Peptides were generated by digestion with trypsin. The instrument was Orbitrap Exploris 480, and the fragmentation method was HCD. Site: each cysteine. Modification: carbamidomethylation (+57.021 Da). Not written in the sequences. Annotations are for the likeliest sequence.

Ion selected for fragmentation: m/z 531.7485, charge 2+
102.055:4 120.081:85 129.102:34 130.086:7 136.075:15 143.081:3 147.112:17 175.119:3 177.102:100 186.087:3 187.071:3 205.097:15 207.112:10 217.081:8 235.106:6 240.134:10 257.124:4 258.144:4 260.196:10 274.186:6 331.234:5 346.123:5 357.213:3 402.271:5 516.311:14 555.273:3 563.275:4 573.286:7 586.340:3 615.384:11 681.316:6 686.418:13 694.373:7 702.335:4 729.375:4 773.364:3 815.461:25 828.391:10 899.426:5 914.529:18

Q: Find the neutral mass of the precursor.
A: Mass (neutral) 1061.482 Da, computed as (m/z − 1.00728) × 2.

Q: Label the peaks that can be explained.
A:
175.119 → y_1 +R
274.186 → y_2 +V
681.316 → y_5 +YED
828.391 → y_6 +F
899.426 → y_7 +A
235.106 → b_2 +YA
207.112 → a_2
102.055 → Imm-E
120.081 → Imm-F
136.075 → Imm-Y

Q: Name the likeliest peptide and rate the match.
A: YAFYEDVR (confident, 99%)
Probably co-isolated: GFTDEKVEAVNAALK, 3+, precursor 531.28. Ions: y_1 147.112, b_2 205.097, y_2 260.196, y_3 331.234, y_4 402.271, y_5 516.311, y_6 615.384, y_7 686.418, y_8 815.461, y_9 914.529